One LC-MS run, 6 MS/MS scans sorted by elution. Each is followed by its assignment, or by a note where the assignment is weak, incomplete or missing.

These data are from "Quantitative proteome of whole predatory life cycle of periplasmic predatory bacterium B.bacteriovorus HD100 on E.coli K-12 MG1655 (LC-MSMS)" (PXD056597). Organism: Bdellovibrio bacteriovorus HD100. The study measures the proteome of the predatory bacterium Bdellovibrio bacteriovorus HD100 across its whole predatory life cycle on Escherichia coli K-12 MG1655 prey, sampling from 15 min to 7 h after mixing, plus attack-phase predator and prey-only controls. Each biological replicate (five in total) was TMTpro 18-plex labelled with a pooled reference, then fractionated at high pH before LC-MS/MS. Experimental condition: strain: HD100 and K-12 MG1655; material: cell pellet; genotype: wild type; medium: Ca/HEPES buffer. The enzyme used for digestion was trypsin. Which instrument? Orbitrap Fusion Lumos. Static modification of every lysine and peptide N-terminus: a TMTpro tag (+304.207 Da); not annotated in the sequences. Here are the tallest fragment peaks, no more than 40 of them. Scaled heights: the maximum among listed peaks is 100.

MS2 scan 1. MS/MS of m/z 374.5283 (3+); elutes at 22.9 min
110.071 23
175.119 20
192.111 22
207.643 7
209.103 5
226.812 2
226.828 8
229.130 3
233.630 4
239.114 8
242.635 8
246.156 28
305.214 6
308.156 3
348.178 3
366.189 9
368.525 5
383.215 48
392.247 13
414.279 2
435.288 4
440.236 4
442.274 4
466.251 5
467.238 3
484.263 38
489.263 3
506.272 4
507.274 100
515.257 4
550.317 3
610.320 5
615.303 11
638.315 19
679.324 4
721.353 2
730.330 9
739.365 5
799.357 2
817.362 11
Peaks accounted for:
- 110.07: imm(H)
- 175.12: y1
- 192.11: y3 2+
- 209.10: internal HA
- 229.13: y2-NH3
- 233.63: y4-H2O 2+
- 239.11: internal TH
- 242.64: y4 2+
- 246.16: y2
- 305.21: tag ion
- 308.16: y5 2+
- 366.19: y3-NH3
- 368.53: precursor-H2O 3+
- 383.22: y3
- 392.25: b1
- 466.25: y4-H2O
- 467.24: y4-NH3
- 484.26: y4
- 489.26: b2-H2O
- 507.27: b2
- 610.32: a3
- 615.30: y5
- 638.32: b3
- 721.35: b4-H2O
- 730.33: y6
- 739.37: b4
Sequence: SDMTHAR
Probability correct: 90%
Calculated monoisotopic mass: 1120.5620 Da; Precursor error: +1.0 ppm

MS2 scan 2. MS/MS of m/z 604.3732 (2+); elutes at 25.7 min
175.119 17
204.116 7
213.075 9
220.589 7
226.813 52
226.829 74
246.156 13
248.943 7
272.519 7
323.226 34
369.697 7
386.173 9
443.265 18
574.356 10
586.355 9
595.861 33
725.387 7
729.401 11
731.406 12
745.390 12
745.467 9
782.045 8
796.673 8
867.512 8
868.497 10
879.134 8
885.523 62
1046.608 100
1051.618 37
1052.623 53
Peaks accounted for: no ion series assigned
Sequence: no reliable match

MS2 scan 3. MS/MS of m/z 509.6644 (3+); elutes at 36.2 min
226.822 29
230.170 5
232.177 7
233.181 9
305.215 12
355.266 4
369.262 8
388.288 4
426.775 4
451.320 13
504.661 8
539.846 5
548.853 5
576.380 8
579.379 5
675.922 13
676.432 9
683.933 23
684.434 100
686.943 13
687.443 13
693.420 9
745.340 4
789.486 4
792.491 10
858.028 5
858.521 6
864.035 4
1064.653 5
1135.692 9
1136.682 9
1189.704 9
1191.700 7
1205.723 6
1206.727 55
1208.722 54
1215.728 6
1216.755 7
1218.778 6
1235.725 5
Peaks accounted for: no ion series assigned
Sequence: not identified

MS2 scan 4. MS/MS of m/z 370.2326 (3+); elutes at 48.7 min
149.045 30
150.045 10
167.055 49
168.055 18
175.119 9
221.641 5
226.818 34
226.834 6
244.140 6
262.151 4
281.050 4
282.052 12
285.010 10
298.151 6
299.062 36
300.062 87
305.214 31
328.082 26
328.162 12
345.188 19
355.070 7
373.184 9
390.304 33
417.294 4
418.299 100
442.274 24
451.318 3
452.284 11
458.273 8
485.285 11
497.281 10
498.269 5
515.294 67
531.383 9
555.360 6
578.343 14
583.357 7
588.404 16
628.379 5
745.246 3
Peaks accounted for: no ion series assigned
Sequence: no reliable match

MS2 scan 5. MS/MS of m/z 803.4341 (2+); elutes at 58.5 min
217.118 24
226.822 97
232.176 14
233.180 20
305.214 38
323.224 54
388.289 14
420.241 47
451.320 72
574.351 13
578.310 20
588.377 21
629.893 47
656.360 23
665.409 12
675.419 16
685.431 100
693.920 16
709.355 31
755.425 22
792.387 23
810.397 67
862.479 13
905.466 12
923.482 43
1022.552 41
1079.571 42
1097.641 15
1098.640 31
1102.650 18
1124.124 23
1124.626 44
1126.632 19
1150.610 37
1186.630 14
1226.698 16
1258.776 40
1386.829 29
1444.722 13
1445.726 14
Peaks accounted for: no ion series assigned
Sequence: not identified

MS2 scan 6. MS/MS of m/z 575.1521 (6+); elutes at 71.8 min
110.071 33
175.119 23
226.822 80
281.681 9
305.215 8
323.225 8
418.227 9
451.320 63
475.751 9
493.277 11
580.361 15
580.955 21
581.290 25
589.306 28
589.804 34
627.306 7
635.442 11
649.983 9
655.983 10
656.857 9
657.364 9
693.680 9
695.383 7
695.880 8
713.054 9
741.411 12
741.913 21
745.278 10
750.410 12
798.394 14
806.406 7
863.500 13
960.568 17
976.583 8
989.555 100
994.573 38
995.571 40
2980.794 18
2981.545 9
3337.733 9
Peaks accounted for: no ion series assigned
Sequence: not identified